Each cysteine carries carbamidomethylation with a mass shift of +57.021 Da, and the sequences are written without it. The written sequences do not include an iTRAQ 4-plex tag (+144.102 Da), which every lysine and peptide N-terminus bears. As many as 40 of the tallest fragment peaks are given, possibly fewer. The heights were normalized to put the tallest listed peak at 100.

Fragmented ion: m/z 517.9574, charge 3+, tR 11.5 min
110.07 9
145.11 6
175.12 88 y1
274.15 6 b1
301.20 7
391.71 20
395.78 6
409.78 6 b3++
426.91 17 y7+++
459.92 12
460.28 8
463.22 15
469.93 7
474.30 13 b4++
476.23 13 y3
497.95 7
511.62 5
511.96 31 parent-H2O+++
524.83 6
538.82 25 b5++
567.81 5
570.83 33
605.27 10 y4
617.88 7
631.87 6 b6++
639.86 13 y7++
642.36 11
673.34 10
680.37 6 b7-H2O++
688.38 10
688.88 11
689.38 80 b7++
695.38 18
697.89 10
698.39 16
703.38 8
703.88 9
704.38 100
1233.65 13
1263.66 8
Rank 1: EKKEEWDR - confident, 99%
Calculated mass: 1550.8418 Da
Error: +5.5 ppm
Intensity explained: 45%
Bond coverage: 6 of 7
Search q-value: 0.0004
Source protein: FACT complex subunit SSRP1 (SSRP1, Q08945)
Taxon: Homo sapiens
Measured neutral mass: 1550.850 Da

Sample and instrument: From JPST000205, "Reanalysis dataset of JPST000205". The biological source of the sample is Homo sapiens. Sample details: strain: HCT116; material: cells; health: colorectal cancer; itraq mix: metastatic clone (116, 117) vs non-metastatic parent clone (114, 115). Digestion enzyme: trypsin. The instrument was LTQ Orbitrap Velos.